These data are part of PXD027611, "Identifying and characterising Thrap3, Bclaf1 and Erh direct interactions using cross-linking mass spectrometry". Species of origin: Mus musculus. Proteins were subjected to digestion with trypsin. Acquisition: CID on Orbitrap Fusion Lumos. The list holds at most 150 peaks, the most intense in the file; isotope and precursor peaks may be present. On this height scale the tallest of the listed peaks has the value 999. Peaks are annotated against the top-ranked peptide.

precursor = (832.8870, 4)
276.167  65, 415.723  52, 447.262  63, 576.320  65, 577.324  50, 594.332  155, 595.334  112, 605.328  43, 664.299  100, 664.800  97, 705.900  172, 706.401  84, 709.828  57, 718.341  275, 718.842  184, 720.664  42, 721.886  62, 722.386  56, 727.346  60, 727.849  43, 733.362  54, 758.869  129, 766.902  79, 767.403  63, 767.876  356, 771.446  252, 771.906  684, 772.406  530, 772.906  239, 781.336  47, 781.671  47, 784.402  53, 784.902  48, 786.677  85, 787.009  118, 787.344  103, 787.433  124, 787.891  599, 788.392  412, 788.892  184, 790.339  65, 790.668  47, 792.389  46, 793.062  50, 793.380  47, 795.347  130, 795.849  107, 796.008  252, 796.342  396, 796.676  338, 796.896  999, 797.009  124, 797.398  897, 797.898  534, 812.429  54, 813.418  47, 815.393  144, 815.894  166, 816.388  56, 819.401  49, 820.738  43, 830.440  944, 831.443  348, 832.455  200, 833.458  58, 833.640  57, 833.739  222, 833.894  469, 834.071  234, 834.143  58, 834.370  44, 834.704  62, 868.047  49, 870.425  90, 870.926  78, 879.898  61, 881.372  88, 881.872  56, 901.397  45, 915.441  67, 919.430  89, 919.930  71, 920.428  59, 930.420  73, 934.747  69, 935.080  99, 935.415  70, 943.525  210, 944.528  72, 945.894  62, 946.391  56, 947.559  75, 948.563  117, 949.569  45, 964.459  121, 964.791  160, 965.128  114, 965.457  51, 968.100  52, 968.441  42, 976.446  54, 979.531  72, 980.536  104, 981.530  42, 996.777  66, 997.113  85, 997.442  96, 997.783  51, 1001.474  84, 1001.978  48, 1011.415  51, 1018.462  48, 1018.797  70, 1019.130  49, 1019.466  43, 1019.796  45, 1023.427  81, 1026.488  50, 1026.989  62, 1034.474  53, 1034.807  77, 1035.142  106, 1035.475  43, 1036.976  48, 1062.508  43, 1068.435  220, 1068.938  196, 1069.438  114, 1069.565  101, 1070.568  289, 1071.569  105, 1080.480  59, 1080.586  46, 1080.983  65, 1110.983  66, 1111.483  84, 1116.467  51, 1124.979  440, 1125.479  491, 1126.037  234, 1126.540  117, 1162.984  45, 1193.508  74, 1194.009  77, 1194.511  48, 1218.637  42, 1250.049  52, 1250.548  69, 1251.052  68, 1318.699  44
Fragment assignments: 276.167 (y2+ +TR) | 605.328 (y5+ +SLE) | 830.440 (y7+ +PQ) | 415.723 (y7++) | 943.525 (y8+ +L) | 1080.586 (y9+ +H) | 784.402 (y13++) | 870.425 (y15++ +GD) | 1001.474 (y17++ +FD) | 934.747 (y24+++) | 996.777 (y26+++ +SV) | 1034.474 (y27+++ +L) | 1193.508 (b21++) | 1250.049 (b22++ +L) | 812.429 (y7-H2O+) | 813.418 (y7-NH3+) | 919.430 (y16-NH3++) | 784.902 (y13++ isotope) | 831.443 (y7+ isotope) | 870.926 (y15++ isotope) | 919.930 (y16-NH3++ isotope) | 920.428 (y16-NH3++ 2nd isotope) | 935.080 (y24+++ isotope) | 935.415 (y24+++ 2nd isotope) | 944.528 (y8+ isotope) | 997.113 (y26+++ isotope) | 997.442 (y26+++ 2nd isotope) | 997.783 (y26+++ 3rd isotope) | 1001.978 (y17++ isotope) | 1034.807 (y27+++ isotope) | 1035.142 (y27+++ 2nd isotope) | 1035.475 (y27+++ 3rd isotope) | 1194.009 (b21++ isotope) | 1194.511 (b21++ 2nd isotope) | 1250.548 (b22++ isotope) | 1251.052 (b22++ 2nd isotope)
Leading candidate: LNLSVTTPYNADFDGDEMNLHLPQSLETR and a calcium ion in place of two protons (+37.947 Da), position not fixed by the fragments - 40%
Neutral mass: 3327.519 Da